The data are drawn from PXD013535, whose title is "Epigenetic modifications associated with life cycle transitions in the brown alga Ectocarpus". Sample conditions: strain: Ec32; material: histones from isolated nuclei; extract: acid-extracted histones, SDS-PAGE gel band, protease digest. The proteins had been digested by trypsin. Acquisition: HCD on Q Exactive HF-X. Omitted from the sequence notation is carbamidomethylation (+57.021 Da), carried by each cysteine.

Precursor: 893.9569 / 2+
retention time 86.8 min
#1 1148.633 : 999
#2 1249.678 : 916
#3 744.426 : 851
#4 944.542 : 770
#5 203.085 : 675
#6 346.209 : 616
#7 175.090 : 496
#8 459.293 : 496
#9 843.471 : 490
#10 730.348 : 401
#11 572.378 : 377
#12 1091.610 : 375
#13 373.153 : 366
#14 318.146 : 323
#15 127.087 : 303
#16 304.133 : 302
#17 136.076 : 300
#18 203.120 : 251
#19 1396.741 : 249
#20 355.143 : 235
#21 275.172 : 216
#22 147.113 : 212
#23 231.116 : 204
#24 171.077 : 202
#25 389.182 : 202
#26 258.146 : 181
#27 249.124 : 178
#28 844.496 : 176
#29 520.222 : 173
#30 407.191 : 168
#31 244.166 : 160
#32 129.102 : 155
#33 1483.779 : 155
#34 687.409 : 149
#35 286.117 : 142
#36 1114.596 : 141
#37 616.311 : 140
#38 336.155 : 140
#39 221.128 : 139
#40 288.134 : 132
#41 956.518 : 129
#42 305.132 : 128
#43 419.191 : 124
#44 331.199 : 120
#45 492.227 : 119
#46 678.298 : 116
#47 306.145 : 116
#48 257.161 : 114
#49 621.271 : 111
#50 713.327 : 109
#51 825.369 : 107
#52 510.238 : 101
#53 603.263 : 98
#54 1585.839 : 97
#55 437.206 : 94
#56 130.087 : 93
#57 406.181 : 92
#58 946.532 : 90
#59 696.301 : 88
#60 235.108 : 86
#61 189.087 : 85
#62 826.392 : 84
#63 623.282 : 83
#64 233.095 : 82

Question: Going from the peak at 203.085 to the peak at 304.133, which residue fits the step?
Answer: Observed difference: 101.048. Matching residue: threonine (T). Residue mass: 101.048.

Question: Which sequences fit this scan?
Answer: AMTSFTGFTVGDILAQK
Assignment confidence: very high, 99%

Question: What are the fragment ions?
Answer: [(129.102, "y1-H2O+"), (130.087, "y1-NH3+"), (147.113, "y1+"), (171.077, "internal TS-H2O"), (175.090, "a2+"), (189.087, "internal TS"), (203.085, "b2+"), (221.128, "internal FT-CO"), (233.095, "internal MT"), (235.108, "internal SF"), (249.124, "internal FT"), (257.161, "y2-H2O+"), (258.146, "y2-NH3+"), (275.172, "y2+"), (288.134, "internal FTG-H2O"), (304.133, "b3+"), (306.145, "internal FTG"), (318.146, "internal TSF-H2O"), (336.155, "internal TSF"), (346.209, "y3+"), (373.153, "b4-H2O+"), (407.191, "internal TGFT"), (437.206, "internal TSFT"), (459.293, "y4+"), (520.222, "b5-H2O+"), (572.378, "y5+"), (621.271, "b6-H2O+"), (678.298, "b7-H2O+"), (687.409, "y6+"), (696.301, "b7+"), (744.426, "y7+"), (944.542, "y9+"), (1091.610, "y10+"), (1148.633, "y11+"), (1249.678, "y12+"), (1396.741, "y13+"), (1483.779, "y14+")]

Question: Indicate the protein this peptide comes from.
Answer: Peroxisomal membrane protein-related (Esi_0165_0039, D8LGB2), residues 21 to 37.